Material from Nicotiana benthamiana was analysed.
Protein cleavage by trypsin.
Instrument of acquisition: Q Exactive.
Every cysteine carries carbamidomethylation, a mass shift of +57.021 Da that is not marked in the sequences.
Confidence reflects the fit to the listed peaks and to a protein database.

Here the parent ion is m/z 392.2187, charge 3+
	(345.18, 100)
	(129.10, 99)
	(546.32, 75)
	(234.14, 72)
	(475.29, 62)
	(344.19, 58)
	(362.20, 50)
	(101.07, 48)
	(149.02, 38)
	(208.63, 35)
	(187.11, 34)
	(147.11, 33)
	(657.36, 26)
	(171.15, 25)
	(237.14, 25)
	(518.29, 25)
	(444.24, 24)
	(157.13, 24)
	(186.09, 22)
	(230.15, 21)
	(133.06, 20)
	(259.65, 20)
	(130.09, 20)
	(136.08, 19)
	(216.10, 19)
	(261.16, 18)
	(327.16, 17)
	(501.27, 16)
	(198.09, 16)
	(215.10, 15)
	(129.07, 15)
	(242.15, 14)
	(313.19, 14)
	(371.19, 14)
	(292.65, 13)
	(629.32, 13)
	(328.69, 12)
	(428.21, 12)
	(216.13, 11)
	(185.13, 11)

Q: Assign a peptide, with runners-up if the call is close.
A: TKDVGQAIQSK, high

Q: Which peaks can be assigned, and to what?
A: Imm-Q 101.07; y1-H2O 129.10; y1-NH3 130.09; y1 147.11; internal AI-CO 157.13; internal AI 185.13; internal GQ 186.09; internal DV-CO 187.11; internal QS-H2O 198.09; internal DV 215.10; internal QS 216.10; y2-H2O 216.13; b2 230.15; y2 234.14; internal IQ 242.15; internal QAI 313.19; b3-H2O 327.16; y6-H2O++ 328.69; y3-H2O 344.19; b3 345.18; y3 362.20; b4 444.24; y4 475.29; b5 501.27; y5 546.32; b6 629.32; y6-NH3 657.36

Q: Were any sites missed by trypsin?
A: 1 missed: after K2.